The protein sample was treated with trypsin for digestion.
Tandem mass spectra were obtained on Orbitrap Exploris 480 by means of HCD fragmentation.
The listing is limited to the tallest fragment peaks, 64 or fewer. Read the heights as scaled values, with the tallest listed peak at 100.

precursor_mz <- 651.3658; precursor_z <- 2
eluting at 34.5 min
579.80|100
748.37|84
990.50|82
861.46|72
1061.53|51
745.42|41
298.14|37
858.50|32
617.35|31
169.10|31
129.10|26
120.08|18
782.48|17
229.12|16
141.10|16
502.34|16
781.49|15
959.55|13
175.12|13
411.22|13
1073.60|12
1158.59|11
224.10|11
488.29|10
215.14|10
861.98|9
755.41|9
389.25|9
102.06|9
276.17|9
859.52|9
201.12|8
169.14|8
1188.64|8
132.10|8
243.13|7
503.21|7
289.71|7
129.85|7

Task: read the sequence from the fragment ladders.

The precursor ion (m/z 651.3658, charge 2+) has a neutral mass of 1300.717 Da.

y ladder from the C-terminus, baseline water + proton = 19.018:
y1 175.12: +156.10 = R
y2 276.17: +101.05 = T
y3 389.25: +113.08 = L/I
y4 502.34: +113.09 = L/I
y5 617.35: +115.01 = D
y6 745.42: +128.07 = Q
y7 858.50: +113.08 = L/I
y8 959.55: +101.05 = T
y9 1073.60: +114.05 = N
y10 1188.64: +115.04 = D
MH+ exceeds the last y ion by 113.08, corresponding to L/I

LDNTLQDILTR is the matched peptide, and its calculated mass is 1300.699 Da. The mass differences alone cannot distinguish L from I.

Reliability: strong
Peak labels:
- 745.42: y6
- 858.50: y7
- 617.35: y5
- 229.12: b2
- 502.34: y4
- 959.55: y8
- 175.12: y1
- 1073.60: y9
- 389.25: y3
- 276.17: y2
- 201.12: a2
- 1188.64: y10